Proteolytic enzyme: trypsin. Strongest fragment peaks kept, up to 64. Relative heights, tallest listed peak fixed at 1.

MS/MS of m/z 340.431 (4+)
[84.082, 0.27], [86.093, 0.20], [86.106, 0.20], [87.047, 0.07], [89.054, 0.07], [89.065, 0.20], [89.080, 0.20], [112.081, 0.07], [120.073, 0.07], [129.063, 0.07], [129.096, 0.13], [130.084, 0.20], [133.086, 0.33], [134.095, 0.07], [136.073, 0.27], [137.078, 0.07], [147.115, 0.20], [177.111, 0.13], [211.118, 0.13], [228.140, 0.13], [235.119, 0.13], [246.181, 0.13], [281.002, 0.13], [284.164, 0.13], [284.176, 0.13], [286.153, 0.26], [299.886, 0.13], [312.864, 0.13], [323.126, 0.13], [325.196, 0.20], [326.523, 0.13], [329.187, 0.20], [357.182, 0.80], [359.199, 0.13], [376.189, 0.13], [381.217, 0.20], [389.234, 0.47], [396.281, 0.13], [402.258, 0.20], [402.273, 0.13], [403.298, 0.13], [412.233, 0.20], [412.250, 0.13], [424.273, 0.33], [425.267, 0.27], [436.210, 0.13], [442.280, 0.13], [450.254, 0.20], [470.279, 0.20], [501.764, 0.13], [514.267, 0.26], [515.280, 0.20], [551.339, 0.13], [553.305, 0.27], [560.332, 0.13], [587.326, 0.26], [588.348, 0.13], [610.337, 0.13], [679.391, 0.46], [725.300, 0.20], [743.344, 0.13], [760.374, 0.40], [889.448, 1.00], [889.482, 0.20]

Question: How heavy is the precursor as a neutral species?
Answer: Subtract 1.00728 from the m/z and multiply the result by 4: 1357.695 Da.

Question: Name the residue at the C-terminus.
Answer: K, lysine.

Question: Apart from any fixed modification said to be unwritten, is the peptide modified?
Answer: The answer is no.

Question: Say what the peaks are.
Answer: y1 147.115; y3 376.189; y6 760.374; y7 889.448; y8++ 501.764; b2 286.153; b3 357.182; b4 470.279; y1-NH3 130.084; y6-NH3 743.344; y7-H2O++ 436.210; a3 329.187; a4 442.280; internal ELRD 514.267; imm K-NH3 84.082

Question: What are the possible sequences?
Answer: REALELRDNDK
P(correct): 99%
Runners-up: -

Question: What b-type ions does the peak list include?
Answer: b2, b3 and b4.

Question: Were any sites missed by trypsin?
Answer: After R1 and R7; 2 in total.

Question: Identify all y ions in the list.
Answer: y1, y3, y6, y7 and y8.

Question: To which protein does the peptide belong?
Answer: Enolase (eno, P48285, Helicobacter pylori), residues 46 to 56.